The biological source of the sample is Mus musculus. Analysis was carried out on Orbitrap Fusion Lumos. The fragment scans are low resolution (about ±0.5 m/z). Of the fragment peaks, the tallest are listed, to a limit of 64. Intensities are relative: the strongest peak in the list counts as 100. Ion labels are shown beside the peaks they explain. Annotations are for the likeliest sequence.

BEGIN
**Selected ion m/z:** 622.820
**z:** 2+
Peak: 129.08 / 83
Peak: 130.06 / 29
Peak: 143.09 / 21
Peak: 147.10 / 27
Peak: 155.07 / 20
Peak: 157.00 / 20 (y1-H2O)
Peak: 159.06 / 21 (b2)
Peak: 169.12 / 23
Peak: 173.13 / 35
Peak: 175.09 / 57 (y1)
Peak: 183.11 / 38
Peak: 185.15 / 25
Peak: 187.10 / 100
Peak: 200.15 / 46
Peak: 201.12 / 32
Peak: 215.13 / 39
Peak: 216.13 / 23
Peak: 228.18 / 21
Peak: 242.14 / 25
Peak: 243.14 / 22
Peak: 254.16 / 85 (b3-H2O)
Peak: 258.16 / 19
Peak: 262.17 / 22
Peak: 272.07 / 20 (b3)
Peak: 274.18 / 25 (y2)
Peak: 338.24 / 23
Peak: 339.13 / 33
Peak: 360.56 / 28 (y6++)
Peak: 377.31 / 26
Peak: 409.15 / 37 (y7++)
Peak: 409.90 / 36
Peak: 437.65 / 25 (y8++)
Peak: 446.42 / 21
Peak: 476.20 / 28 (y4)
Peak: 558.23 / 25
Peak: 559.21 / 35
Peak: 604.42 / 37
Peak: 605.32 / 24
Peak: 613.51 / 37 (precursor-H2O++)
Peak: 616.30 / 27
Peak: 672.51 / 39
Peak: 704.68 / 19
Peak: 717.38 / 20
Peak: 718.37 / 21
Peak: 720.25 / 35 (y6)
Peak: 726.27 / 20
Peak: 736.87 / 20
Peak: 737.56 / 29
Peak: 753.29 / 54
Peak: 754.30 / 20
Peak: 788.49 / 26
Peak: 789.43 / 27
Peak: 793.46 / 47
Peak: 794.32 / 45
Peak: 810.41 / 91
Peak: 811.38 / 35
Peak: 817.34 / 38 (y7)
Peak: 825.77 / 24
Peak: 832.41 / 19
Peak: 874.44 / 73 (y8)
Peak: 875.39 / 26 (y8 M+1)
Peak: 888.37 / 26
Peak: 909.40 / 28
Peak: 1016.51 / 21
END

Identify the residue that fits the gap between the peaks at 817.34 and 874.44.
Taking the difference yields 57.10, in agreement with glycine (G), residue mass 57.02.

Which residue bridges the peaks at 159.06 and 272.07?
Measured gap 113.01 versus residue mass 113.08: a match to leucine or isoleucine (L/I).

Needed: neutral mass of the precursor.
1243.625 Da, from (m/z − 1.00728) × 2.

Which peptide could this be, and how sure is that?
ASIVGPPM[Oxidation]DSVR [confident]

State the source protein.
Endoribonuclease Dicer (Dicer1, Q8R418), residues 677 to 688.

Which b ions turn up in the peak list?
b2 and b3.